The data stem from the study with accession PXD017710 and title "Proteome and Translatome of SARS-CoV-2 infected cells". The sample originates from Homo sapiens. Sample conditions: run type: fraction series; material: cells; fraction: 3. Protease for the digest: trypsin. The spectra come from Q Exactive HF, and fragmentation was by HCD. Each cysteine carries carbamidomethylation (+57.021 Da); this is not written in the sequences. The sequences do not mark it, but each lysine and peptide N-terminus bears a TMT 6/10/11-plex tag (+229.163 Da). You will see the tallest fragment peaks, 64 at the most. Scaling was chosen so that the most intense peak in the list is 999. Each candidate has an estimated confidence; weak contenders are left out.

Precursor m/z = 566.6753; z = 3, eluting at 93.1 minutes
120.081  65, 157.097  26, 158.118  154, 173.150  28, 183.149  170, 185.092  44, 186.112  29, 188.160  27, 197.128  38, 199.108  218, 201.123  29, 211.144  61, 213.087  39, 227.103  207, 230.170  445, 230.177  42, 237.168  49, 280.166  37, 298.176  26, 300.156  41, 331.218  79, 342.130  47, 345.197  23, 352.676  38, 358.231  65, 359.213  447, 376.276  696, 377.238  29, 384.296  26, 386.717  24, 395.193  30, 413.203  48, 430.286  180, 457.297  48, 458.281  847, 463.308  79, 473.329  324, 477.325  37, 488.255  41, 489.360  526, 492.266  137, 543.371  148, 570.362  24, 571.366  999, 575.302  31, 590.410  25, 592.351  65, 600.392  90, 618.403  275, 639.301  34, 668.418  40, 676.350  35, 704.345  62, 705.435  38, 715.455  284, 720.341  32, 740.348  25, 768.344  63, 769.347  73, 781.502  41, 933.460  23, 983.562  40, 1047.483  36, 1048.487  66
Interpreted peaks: y1 +K = 376.276, y2 +L = 489.360, y3 +E = 618.403, y4 +P = 715.455, y4 2+ = 358.231, b1 +E = 359.213, b2 +V = 458.281, b3 +I = 571.366, b4 +P = 668.418, b5 +I = 781.502, b7 +SD = 983.562, y3-H2O = 600.392, a1 = 331.218, a2 = 430.286, a3 = 543.371, internal IP-CO = 183.149, internal DP-CO = 185.092, internal PE-CO = 199.108, internal IS = 201.123, internal IP = 211.144, internal DP = 213.087, internal PE = 227.103, internal PIS-H2O = 280.166, internal PIS = 298.176, internal DPE = 342.130, internal PISD = 413.203, internal PISDPE = 639.301, cleaved tag = 230.170
Hits:
1. EVIPISDPELK (near certain)
Molecular formula: C72[13C]8H134N14[15N]2O23
Intensity explained: 76%
Bond coverage: 9 of 10
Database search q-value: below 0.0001
From protein: Serine/threonine-protein phosphatase 4 regulatory subunit 3A (PPP4R3A, Q6IN85)
Location: 248-258
Species: Homo sapiens
Measured neutral mass: 1697.004 Da
Residues whose order the peaks leave open: S6-D7